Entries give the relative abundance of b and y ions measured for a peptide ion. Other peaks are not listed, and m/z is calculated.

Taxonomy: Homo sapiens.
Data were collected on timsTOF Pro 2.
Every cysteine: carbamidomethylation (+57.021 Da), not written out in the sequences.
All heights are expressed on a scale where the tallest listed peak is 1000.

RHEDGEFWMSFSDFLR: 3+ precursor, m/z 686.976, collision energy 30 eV
294.167=699 b2
298.133=644 b5^2+
362.654=959 b6^2+
423.210=205 b3
435.271=329 y3
436.188=835 b7^2+
501.739=178 y8^2+
529.228=671 b8^2+
538.237=891 b4
550.298=521 y4
594.748=315 b9^2+
594.779=164 y9^2+
595.258=466 b5
637.330=658 y5
668.313=918 y10^2+
724.301=411 b6
784.399=562 y6
812.828=479 b13^2+
871.369=1000 b7
871.431=753 y7
1002.471=589 y8
1057.449=534 b8
1188.489=356 b9
1188.551=411 y9
1335.619=137 y10

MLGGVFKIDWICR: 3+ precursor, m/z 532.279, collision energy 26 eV
245.132=256 b2
448.234=64 y3
495.763=244 y7^2+
569.297=526 y8^2+
634.313=295 y4
647.342=365 y10^2+
675.853=1000 y11^2+
732.395=289 y12^2+
733.407=173 b7
749.340=128 y5
862.424=321 y6
961.518=179 b9
990.519=269 y7
1137.587=128 y8

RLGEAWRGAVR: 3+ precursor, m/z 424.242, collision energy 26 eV
327.214=443 b3
345.224=477 y3
402.246=1000 y4
408.235=966 y7^2+
435.241=477 b7^2+
456.257=864 b4
463.751=523 b8^2+
499.270=886 b9^2+
501.267=466 y9^2+
527.294=705 b5
548.804=318 b10^2+
557.809=455 y10^2+
558.347=875 y5
713.373=114 b6

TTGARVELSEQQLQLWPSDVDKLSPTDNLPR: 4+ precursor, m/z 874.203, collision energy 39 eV
272.172=104 y2
406.717=781 y7^2+
458.248=469 b9^2+
487.262=312 b5
499.299=281 y4
522.770=125 b10^2+
586.331=552 b6
586.799=104 b11^2+
628.336=875 y11^2+
650.828=625 b12^2+
707.370=229 b13^2+
715.373=490 y6
771.400=229 b14^2+
778.899=302 y14^2+
812.426=646 y7
827.426=500 y15^2+
827.942=427 b15^2+
828.457=469 b8
899.458=448 y8
915.489=292 b9
920.465=271 y16^2+
920.981=1000 b16^2+
977.007=115 y17^2+
1041.037=260 y18^2+
1044.532=115 b10
1097.579=312 y19^2+
1140.637=104 y10
1161.608=781 y20^2+
1172.591=229 b11
1225.637=115 y21^2+
1290.159=229 y22^2+
1300.649=323 b12
1541.792=271 b14

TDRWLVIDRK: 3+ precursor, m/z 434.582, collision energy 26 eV
303.214=412 y2
373.183=227 b3
386.211=639 b6^2+
418.241=412 y3
531.325=804 y4
543.333=392 y8^2+
559.262=454 b4
630.393=113 y5
672.346=1000 b5
771.415=103 b6